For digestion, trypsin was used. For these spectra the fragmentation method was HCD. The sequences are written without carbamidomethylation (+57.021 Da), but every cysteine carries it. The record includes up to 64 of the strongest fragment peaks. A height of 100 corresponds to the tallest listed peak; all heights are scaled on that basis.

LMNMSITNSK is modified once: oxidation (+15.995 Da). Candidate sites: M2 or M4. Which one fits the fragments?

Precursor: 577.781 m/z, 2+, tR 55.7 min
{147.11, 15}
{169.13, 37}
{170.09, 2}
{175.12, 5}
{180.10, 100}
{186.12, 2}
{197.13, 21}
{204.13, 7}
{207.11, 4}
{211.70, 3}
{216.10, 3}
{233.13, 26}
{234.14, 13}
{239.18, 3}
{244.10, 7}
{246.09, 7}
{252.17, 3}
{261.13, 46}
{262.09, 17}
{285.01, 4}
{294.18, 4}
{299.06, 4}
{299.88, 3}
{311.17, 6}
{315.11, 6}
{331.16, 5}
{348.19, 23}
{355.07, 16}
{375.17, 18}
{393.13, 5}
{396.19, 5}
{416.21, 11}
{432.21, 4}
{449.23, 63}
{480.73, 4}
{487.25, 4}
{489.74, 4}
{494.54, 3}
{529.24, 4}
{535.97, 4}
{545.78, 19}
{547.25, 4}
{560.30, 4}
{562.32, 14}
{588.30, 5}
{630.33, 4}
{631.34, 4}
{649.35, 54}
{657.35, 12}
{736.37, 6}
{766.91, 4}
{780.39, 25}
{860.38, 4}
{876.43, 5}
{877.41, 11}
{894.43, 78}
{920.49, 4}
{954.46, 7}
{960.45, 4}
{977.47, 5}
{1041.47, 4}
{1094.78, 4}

Evidence: b2 at 261.13, y7 at 780.39 and y8 at 894.43. Fits M2. Does not fit M4. The modification is placed on M2, which gives LM[+15.9949]NMSITNSK.

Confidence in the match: 0.99
Identified fragments: {"y1": 147.11, "b2-CH4SO": 197.13, "internal TN": 216.10, "a2": 233.13, "y2": 234.14, "internal NM": 246.09, "b2": 261.13, "internal M[+15.9949]N": 262.09, "b3-CH4SO": 311.17, "y3-NH3": 331.16, "y3": 348.19, "b3": 375.17, "internal M[+15.9949]NM": 393.13, "internal SITN": 416.21, "y4-NH3": 432.21, "y4": 449.23, "b5-CH4SO": 529.24, "precursor-CH4SO++": 545.78, "y5": 562.32, "y6-H2O": 631.34, "y6": 649.35, "y7": 780.39, "y8-H2O": 876.43, "y8-NH3": 877.41, "y8": 894.43, "y9-CH4SO": 977.47, "y9": 1041.47}